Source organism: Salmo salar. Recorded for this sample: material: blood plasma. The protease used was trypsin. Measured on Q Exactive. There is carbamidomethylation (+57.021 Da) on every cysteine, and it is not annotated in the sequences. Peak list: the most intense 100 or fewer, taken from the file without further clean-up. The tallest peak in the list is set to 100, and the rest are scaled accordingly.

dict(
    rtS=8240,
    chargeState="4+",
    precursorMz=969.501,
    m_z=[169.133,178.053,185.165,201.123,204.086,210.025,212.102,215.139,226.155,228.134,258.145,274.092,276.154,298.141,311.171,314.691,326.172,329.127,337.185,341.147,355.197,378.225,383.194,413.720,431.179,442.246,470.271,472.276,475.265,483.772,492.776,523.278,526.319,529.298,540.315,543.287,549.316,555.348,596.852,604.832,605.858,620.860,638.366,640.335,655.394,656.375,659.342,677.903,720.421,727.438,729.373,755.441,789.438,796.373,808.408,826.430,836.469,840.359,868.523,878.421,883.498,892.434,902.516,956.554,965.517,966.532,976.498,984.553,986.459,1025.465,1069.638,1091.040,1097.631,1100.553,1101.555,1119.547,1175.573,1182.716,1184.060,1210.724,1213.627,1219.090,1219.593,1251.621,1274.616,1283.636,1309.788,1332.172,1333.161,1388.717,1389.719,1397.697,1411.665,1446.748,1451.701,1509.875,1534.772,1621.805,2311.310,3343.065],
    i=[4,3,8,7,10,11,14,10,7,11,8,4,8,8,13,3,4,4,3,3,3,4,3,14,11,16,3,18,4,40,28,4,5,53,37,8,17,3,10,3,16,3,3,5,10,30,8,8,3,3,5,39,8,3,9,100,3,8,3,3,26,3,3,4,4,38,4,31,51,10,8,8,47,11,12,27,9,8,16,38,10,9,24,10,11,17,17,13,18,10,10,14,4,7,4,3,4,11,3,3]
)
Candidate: GRIDTIVQTLLVEAEGTQETVSHNALLCPAEGPVEK - firm, 99%
Mods: only the fixed ones
Molecular formula: C166H276N46O58S
Calculated monoisotopic mass: 3873.9782 Da
Intensity explained: 72%
Bonds covered: 22 of 35
Species: Salmo salar
Measured neutral mass: 3873.975 Da
Order not shown by the fragments: G1-D4, E15-V21, N24-A25, A30-E31, P33-V34, E35-K36
Peak labels:
* 276.154 = y2
* 472.276 = y4
* 529.298 = y5
* 729.373 = y7
* 826.430 = y8
* 413.720 = y8++
* 986.459 = y9
* 1397.697 = y13
* 1534.772 = y14
* 1621.805 = y15
* 1219.090 = y23++
* 1333.161 = y25++
* 442.246 = b4
* 543.287 = b5
* 656.375 = b6
* 755.441 = b7
* 378.225 = b7++
* 883.498 = b8
* 984.553 = b9
* 492.776 = b9++
* 1097.631 = b10
* 549.316 = b10++
* 1210.724 = b11
* 605.858 = b11++
* 1309.788 = b12
* 655.394 = b12++
* 1509.875 = b14
* 1332.172 = b25++
* 1388.717 = b26++
* 258.145 = y2-H2O
* 640.335 = y6-H2O
* 808.408 = y8-H2O
* 1274.616 = y24-H2O++
* 638.366 = b6-H2O
* 966.532 = b9-H2O
* 483.772 = b9-H2O++
* 540.315 = b10-H2O++
* 596.852 = b11-H2O++
* 956.554 = a9
* 1069.638 = a10
* 1182.716 = a11
* 201.123 = internal TV
* 215.139 = internal TI
* 228.134 = internal VQ
* 298.141 = internal PAE
* 326.172 = internal PVE
* 329.127 = internal CPA
* 383.194 = internal EGPV
* 1219.593 = y23++ 13C